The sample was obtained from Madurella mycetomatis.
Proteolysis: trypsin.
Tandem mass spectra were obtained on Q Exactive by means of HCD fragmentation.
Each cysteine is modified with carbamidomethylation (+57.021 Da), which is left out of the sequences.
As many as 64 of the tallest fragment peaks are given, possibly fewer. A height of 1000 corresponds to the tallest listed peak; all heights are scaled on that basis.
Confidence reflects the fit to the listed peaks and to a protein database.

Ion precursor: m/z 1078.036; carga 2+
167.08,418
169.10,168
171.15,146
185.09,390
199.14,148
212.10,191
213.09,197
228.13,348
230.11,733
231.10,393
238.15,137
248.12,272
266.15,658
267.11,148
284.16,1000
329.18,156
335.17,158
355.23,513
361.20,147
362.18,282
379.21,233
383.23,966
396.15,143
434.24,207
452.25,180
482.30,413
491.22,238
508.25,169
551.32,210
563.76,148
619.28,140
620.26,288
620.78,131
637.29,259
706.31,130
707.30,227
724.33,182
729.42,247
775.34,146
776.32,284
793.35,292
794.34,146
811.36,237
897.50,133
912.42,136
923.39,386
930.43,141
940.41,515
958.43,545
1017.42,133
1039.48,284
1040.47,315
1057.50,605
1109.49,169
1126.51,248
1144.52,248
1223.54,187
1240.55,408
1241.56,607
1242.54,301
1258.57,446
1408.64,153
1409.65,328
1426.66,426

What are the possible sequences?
{"QLHEESSFVSNPAPSVVVQT": "near certain, 99%"}

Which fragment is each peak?
* 167.08 = int(PS-H2O)
* 169.10 = int(PA)
* 171.15 = int(VV-CO)
* 185.09 = int(PS)
* 199.14 = int(VV)
* 212.10 = int(NP)
* 228.13 = int(VQ)
* 230.11 = y2-H2O
* 231.10 = y2-NH3
* 248.12 = y2
* 266.15 = int(PAP)
* 267.11 = int(HE)
* 284.16 = int(PSV)
* 329.18 = y3-H2O
* 361.20 = b3-H2O
* 362.18 = b3-NH3
* 379.21 = b3
* 383.23 = int(PSVV)
* 452.25 = int(PAPSV)
* 482.30 = int(PSVVV)
* 491.22 = b4-NH3
* 508.25 = b4
* 551.32 = int(PAPSVV)
* 563.76 = b10-H2O²⁺
* 619.28 = b5-H2O
* 620.26 = b5-NH3
* 637.29 = b5
* 706.31 = b6-H2O
* 707.30 = b6-NH3
* 724.33 = b6
* 729.42 = y7
* 793.35 = b7-H2O
* 794.34 = b7-NH3
* 811.36 = b7
* 897.50 = y9
* 930.43 = a8
* 940.41 = b8-H2O
* 958.43 = b8
* 1039.48 = b9-H2O
* 1040.47 = b9-NH3
* 1057.50 = b9
* 1144.52 = b10
* 1240.55 = b11-H2O
* 1241.56 = b11-NH3
* 1258.57 = b11
* 1408.64 = b13-H2O
* 1409.65 = b13-NH3
* 1426.66 = b13

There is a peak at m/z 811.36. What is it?
m/z 811.36 = b7; the first 7 residues (QLHEESS), charge 1+.